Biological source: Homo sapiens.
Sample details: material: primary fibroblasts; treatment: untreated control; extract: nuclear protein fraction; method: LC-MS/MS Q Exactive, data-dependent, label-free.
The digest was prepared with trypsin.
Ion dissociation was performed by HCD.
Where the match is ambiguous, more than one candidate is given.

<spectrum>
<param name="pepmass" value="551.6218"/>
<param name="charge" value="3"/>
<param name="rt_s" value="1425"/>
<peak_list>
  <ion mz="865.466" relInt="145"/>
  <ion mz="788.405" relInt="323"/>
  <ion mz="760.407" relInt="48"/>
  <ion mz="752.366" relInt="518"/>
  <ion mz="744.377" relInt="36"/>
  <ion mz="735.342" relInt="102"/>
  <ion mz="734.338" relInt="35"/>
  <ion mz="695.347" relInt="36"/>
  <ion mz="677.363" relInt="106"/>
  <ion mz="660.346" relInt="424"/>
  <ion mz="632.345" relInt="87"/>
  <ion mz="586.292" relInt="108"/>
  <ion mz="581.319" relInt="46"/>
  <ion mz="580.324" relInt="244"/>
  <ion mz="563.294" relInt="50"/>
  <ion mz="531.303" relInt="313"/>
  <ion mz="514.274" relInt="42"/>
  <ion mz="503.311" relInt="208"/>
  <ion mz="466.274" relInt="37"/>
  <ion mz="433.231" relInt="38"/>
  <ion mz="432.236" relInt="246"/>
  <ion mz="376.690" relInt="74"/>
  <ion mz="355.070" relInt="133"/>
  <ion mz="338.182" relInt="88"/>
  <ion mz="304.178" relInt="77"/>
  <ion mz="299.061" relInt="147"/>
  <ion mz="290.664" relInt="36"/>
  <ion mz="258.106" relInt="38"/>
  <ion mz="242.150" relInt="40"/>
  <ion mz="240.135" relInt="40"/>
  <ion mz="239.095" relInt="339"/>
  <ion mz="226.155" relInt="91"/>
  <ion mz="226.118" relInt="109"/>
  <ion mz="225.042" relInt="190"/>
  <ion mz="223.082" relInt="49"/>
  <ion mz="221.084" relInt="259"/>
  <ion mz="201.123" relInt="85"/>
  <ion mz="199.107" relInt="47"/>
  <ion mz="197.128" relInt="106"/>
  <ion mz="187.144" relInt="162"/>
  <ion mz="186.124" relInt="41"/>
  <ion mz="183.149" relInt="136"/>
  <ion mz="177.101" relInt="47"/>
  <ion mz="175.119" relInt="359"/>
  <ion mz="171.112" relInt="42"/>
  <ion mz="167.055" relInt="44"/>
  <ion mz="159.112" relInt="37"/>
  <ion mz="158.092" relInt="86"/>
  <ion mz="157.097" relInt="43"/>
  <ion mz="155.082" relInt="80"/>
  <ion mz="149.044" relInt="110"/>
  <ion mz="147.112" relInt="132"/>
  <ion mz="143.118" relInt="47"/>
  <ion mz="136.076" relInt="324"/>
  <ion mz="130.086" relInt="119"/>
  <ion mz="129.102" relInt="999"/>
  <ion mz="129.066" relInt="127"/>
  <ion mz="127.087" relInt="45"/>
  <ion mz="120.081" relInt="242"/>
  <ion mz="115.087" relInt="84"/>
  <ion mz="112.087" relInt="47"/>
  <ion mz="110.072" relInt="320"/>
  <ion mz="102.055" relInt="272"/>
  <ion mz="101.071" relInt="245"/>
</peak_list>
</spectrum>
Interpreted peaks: y1 +R at 175.119, y2 +Y at 338.182, y3 +K at 466.274, y4 +N at 580.324, y4++ at 290.664, y5 +D at 695.347, y6 +G at 752.366, y6++ at 376.690, y7++ +I at 433.231, b2 +RF at 304.178, b3 +Q at 432.236, b4 +V at 531.303, b5 +E at 660.346, b6 +Q at 788.405, y1-NH3 at 158.092, y4-NH3 at 563.294, y6-NH3 at 735.342, b4-NH3 at 514.274, a4 at 503.311, a6 at 760.407, int(IG-CO) at 143.118, int(IG) at 171.112, int(QI) at 242.150, int(EQ) at 258.106, immonium Q at 101.071, immonium E at 102.055, immonium R-NH3 at 112.087, immonium F at 120.081, immonium Y at 136.076
Peptide: RFQVEQIGDNKYR
Probability correct: 0.99
Mods: none | Calculated mass: 1651.8431 Da | Backbone bonds with an ion: 11 of 12 | Protein match: Dystonin (DST, Q03001) | Residues: 7294-7306 | Taxon: Homo sapiens | Stretches of unproven order: R1-F2